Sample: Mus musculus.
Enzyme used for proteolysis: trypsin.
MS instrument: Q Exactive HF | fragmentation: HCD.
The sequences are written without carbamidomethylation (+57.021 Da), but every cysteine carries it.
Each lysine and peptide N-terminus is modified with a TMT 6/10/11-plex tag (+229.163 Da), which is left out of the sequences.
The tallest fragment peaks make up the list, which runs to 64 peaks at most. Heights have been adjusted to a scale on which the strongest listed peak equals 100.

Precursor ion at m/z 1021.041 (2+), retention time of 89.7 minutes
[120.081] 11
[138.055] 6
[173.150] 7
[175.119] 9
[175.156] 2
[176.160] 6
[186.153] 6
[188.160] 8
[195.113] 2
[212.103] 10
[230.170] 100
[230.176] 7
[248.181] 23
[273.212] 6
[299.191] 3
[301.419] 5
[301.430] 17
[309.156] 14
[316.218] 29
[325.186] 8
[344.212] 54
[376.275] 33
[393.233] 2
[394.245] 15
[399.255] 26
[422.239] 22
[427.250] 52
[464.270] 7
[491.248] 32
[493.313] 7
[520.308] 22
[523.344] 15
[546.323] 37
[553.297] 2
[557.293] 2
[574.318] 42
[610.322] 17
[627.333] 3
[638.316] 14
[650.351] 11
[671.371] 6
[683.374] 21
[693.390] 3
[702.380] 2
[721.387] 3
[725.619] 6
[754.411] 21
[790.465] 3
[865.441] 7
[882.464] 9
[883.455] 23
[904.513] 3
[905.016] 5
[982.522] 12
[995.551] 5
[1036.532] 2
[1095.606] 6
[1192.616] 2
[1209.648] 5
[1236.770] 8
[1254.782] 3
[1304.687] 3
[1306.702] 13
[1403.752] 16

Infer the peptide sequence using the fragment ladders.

Given a precursor m/z of 1021.041 and a charge of 2+, the neutral mass equals 2040.067 Da.

y series, C-terminal end first, starting from the mass of water plus a proton (19.018):
y1 376.275: +357.257 = K(+229.16)
y2 523.344: +147.069 = F
y3 683.374: +160.030 = C(+57.02)
y4 754.411: +71.037 = A
y5 883.455: +129.044 = E
y6 982.522: +99.067 = V
y7 1095.606: +113.084 = L/I
y8 1209.648: +114.042 = N
y9 1306.702: +97.054 = P
y10 1403.752: +97.050 = P
What is left from the last y ion to MH+: 637.32 = residues left unassigned

From a start of one proton (1.007), the b ions read from the N-terminal end:
b1 344.212: +343.205 = N with the terminal +229.16
b2 491.248: +147.036 = M(+15.99)
b3 638.316: +147.068 = F

The matched sequence, NM(ox)FPPNLVEACFK, has a theoretical mass of 2040.058 Da. These steps cannot tell L from I.

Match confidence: 0.99
Identified fragments:
intact tag: 230.170
b1+: 344.212
b2-CH4SO+: 427.250
b3-CH4SO+: 574.318
y1+: 376.275
b2+: 491.248
a1+: 316.218
y5+: 883.455
int. PPNL: 422.239
y4+: 754.411
y3+: 683.374
a3+: 610.322
y10+: 1403.752
y2+: 523.344
int. PPN: 309.156
b3+: 638.316
y9+: 1306.702
y6+: 982.522
int. PPNLVE: 650.351
imm F: 120.081
b6-CH4SO+: 882.464
int. PNL: 325.186
y5-H2O+: 865.441
b4-CH4SO+: 671.371
y7+: 1095.606
b7-CH4SO+: 995.551
y8+: 1209.648
int. PNLVE: 553.297
y10++: 702.380
y8-NH3+: 1192.616